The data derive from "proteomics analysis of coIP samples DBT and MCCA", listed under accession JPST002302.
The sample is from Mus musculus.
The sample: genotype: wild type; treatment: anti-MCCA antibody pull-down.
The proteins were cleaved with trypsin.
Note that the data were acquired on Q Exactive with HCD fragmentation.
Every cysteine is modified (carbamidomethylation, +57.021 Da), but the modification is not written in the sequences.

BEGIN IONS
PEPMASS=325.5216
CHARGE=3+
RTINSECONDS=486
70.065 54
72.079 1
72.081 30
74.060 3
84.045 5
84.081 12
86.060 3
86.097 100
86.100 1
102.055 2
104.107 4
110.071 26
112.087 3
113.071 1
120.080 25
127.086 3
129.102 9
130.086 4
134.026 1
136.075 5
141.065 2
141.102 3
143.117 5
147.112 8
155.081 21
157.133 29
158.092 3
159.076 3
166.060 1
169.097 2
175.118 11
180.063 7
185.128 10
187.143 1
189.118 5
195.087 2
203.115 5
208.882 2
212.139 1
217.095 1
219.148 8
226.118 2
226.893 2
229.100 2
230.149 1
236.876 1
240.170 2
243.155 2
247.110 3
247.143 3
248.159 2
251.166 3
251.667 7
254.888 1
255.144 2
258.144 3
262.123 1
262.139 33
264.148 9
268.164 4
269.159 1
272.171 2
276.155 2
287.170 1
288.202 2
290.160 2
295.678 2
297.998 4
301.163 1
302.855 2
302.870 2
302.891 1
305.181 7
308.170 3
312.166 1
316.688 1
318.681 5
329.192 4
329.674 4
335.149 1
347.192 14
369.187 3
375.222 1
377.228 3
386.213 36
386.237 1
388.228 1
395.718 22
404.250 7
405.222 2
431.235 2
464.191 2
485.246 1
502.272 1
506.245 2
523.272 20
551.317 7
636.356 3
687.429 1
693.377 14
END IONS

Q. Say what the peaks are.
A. {"immonium P": 70.065, "immonium L/I": 86.097, "immonium H": 110.071, "immonium R-NH3": 112.087, "PG-CO internal": 127.086, "AP-CO internal": 141.102, "PG internal": 155.081, "a2": 157.133, "y1-NH3": 158.092, "AP internal": 169.097, "y1": 175.118, "b2": 185.128, "HG internal": 195.087, "APG internal": 226.118, "y2-NH3": 255.144, "y5++": 262.139, "y8+++": 264.148, "PGL internal": 268.164, "y2": 272.171, "GLH internal": 308.170, "y3-NH3": 312.166, "y6++": 318.681, "y3": 329.192, "y7++": 347.192, "y4-NH3": 369.187, "y4": 386.213, "y8++": 395.718, "PGLH internal": 405.222, "y9++": 431.235, "y5-NH3": 506.245, "y5": 523.272, "y6": 636.356, "y7": 693.377}

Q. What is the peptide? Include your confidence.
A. LAPGLHGGPR
Confidence: 99%
Not ruled out: nothing close